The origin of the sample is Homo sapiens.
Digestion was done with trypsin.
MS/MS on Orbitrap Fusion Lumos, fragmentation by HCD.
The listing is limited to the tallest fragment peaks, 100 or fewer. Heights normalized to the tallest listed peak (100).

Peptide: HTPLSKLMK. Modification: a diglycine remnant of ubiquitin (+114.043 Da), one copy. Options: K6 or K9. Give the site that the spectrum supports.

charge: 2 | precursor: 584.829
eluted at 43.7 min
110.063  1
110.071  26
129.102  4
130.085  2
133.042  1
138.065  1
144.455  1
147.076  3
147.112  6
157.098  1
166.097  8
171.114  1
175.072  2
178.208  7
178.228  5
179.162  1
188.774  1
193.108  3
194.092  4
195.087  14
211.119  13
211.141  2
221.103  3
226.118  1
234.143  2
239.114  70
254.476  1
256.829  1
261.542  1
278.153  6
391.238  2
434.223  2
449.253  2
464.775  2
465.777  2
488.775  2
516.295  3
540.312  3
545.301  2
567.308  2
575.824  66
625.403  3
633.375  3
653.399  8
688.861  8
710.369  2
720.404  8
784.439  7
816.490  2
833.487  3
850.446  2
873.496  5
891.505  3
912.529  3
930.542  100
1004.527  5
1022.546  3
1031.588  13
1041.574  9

K6, not K9, is consistent with y1 at 147.112, y2 at 278.153 and b7 at 891.505. The modification resides on K6; written in full, HTPLSK[GG]LMK.

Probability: 0.99
Matched peaks:
- 147.112: y1 +K
- 278.153: y2 +M
- 391.238: y3 +L
- 633.375: y4 +K[GG]
- 720.404: y5 +S
- 833.487: y6 +L
- 930.542: y7 +P
- 465.777: y7 2+
- 1031.588: y8 +T
- 516.295: y8 2+
- 239.114: b2 +HT
- 449.253: b4 +PL
- 891.505: b7 +SK[GG]L
- 1022.546: b8 +M
- 129.102: y1-H2O
- 130.085: y1-NH3
- 912.529: y7-H2O
- 221.103: b2-H2O
- 873.496: b7-H2O
- 1004.527: b8-H2O
- 211.119: a2
- 575.824: precursor-H2O 2+
- 540.312: internal PLSK[GG]
- 653.399: internal PLSK[GG]L
- 784.439: internal PLSK[GG]LM
- 110.071: immonium H